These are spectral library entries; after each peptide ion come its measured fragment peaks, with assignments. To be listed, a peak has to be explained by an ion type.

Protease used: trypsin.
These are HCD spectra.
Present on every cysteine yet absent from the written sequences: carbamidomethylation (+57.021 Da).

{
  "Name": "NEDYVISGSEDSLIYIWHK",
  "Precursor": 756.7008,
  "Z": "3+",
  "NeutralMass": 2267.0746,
  "m_z": [159.092,216.098,226.082,244.093,284.172,342.093,359.121,378.166,470.249,522.186,583.334,600.297,746.400,824.421,859.472,1174.620,1303.691,1447.726,1534.748],
  "rel_int": [40,85,37,100,35,18,68,38,52,30,34,24,49,21,34,18,21,21,33],
  "annotation": ["imm. W","a2+","b2-H2O+","b2+","y2+","b3-NH3+","b3+","int. DYV","y3+","b4+","y4+","int. YIWH","y5+","y14++","y6+","y9+","y10+","y12+","y13+"]
}
Confidence: near certain, 99%

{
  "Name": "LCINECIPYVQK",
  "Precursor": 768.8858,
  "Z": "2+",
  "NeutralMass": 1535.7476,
  "m_z": [228.135,233.130,246.128,257.162,258.145,261.124,274.123,275.174,357.176,360.195,374.241,404.128,488.248,517.207,630.297,634.358,747.445,907.475,1036.517,1150.548,1263.633],
  "rel_int": [8,8,27,14,19,12,89,10,7,9,12,8,11,12,10,100,11,17,12,42,14],
  "annotation": ["int. IN","int. PY-CO","a2+","y2-H2O+","y2-NH3+","int. PY","b2+","y2+","int. INE","int. PYV","y3+","int. NEC","int. PYVQ","int. CINE","b5+","y5+","y6+","y7+","y8+","y9+","y10+"]
}
Confidence: near certain, 99%